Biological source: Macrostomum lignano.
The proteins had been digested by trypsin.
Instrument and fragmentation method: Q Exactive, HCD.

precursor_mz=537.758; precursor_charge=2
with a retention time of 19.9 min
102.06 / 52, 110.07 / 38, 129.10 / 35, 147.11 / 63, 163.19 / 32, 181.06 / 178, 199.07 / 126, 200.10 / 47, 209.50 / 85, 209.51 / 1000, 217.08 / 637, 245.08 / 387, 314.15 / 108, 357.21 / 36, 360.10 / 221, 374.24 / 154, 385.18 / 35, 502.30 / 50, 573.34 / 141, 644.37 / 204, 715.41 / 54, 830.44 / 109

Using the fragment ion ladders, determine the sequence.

With a charge of 2+, the precursor at m/z 537.758 amounts to 1073.501 Da as a neutral molecule.

y ladder, read from the C-terminal end, beginning with water plus a proton (19.018):
y1 147.11: +128.09 = K
y3 374.24: +227.13 = maybe A + R, or L/I + N, or Q + V; order not shown
y4 502.30: +128.06 = Q
y5 573.34: +71.04 = A
y6 644.37: +71.03 = A
y7 715.41: +71.04 = A
y8 830.44: +115.03 = D
Subtracting the last y ion from MH+: 244.07 = maybe D + E, or M(+15.99) + P; order not shown

Beginning at a proton (1.007), read the b ions from the N-terminus:
b2 245.08: +244.07 = maybe D + E, or M(+15.99) + P; order not shown
b3 360.10: +115.02 = D

These singly charged ions give only part of the sequence: [244.07 Da]DAAAQ[227.13 Da]K.

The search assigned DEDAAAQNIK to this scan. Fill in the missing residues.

DE accounts for the 244.07 gap (calc. 244.070).
NI accounts for the 227.13 gap (calc. 227.127).
Calculated mass 1073.499 Da; observed 1073.501 Da.

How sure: 99%
Peak annotations:
217.08,a2
245.08,b2
360.10,b3
644.37,y6
374.24,y3
573.34,y5
830.44,y8
314.15,int AQN
147.11,y1
715.41,y7
102.06,imm E
502.30,y4
200.10,int AQ
357.21,y3-NH3
385.18,int AAQN
129.10,y1-H2O